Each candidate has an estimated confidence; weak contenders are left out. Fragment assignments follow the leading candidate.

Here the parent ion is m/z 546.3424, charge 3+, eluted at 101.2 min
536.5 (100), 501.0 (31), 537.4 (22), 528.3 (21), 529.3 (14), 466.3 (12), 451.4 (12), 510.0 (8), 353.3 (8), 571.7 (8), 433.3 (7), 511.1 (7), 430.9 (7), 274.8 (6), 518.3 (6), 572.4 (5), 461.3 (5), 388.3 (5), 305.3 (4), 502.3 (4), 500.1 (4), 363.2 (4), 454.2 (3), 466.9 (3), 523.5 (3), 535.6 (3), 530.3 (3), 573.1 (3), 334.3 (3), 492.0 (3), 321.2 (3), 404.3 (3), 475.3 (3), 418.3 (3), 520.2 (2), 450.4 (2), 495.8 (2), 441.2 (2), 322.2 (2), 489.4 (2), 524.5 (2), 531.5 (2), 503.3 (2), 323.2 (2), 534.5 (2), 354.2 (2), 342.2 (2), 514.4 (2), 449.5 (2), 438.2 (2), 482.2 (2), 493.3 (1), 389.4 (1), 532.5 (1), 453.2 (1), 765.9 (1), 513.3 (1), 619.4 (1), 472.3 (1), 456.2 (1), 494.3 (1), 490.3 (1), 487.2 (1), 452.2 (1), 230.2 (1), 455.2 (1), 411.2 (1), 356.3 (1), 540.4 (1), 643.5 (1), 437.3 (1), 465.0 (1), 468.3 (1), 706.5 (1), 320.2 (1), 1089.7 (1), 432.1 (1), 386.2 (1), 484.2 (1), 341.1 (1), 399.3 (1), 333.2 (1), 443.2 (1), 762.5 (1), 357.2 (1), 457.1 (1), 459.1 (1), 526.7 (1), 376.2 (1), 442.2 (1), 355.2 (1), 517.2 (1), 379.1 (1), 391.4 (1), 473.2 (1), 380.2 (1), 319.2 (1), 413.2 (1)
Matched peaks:
536.5 b(8)-H2O^2+
501.0 b(7)-H2O^2+
466.3 b(6)^2+
451.4 y(1)
510.0 b(7)^2+
433.3 y(1)-H2O
274.8 y(2)^2+
418.3 b(1)
452.2 y(1) 13C
Match: (tmtpro)-LTEIVASAPK(tmtpro)
Match confidence: 90%
Mods: a TMTpro tag on the N-terminus and a TMTpro tag on K10; Theoretical neutral mass: 1636.0057 Da; Bond coverage: 5 of 9; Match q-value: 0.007; Species: Homo sapiens; Neutral mass: 1636.005 Da

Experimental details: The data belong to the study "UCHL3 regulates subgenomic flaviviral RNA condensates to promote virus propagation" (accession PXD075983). Sample origin: Homo sapiens. Sample details: strain: HEK293; material: streptavidin pulldown of cell lysate; extract: biotinylated proteins (BASU proximity labelling, streptavidin enrichment); mixed conditions: ZIKV sfRNA-BoxB or control RNA motif, Zika virus or mock infection. The proteins underwent trypsin digestion. Instrument: Q Exactive HF, CID. Expect fragment mass errors of up to 0.5 m/z.